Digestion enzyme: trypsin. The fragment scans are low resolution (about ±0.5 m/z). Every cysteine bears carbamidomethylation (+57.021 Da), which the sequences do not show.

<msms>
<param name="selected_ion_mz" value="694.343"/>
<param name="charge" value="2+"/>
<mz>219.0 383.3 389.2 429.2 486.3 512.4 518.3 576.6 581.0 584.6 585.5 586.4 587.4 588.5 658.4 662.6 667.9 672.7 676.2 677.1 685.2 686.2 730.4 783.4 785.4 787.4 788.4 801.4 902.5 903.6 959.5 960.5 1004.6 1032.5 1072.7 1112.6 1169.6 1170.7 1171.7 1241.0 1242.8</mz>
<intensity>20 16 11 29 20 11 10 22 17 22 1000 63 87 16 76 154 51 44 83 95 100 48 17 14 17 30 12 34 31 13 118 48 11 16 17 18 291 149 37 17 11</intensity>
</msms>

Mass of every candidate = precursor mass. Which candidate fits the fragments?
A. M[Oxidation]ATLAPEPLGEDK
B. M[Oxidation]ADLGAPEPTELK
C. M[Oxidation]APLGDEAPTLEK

C, M[Oxidation]APLGDEAPTLEK.

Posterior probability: 0.99
Labelled peaks: b_4 429.2 | b_5 486.3 | y_11^2 585.5 | y_5 587.4 | y_5 13C 588.5 | y_6 658.4 | precursor-H2O^2 685.2 | y_7 787.4 | y_7 13C 788.4 | b_8 801.4 | y_8 902.5 | y_8 13C 903.6 | y_9 959.5 | y_9 13C 960.5 | y_11 1169.6 | y_11 13C 1170.7